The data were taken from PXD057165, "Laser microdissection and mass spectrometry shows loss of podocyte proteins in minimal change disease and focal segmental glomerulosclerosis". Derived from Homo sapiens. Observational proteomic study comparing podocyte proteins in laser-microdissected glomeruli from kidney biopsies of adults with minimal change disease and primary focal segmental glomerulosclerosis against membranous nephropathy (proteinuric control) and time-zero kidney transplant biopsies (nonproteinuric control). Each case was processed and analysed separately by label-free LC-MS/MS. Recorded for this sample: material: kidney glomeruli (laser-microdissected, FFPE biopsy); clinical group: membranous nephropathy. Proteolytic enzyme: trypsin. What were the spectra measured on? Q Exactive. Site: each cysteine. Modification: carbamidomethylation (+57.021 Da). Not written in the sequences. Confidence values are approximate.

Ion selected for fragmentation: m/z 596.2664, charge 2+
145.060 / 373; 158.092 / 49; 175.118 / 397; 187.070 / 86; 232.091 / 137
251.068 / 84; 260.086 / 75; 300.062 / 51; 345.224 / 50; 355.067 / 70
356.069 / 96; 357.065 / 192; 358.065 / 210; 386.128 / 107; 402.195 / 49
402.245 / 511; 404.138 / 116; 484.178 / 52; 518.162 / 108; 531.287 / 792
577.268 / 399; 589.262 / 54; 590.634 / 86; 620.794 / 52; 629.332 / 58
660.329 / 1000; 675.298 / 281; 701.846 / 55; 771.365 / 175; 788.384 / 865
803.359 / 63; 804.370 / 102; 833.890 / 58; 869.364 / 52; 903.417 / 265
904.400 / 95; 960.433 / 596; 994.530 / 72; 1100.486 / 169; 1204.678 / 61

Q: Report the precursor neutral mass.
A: 1190.518 Da. Working: subtract the proton mass 1.00728 from the m/z, then multiply by 2.

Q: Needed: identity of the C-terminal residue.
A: Arginine, symbol R.

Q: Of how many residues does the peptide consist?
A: Number of residues: 12.

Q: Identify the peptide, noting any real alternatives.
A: SGSGDQEEGGLR [very strong, 99%]

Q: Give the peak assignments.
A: 175.118 [y1]; 345.224 [y3]; 402.245 [y4]; 531.287 [y5]; 660.329 [y6]; 788.384 [y7]; 903.417 [y8]; 960.433 [y9]; 145.060 [b2]; 232.091 [b3]; 404.138 [b5]; 158.092 [y1-NH3]; 771.365 [y7-NH3]; 386.128 [b5-H2O]; 187.070 [EG internal]; 260.086 [SGD internal]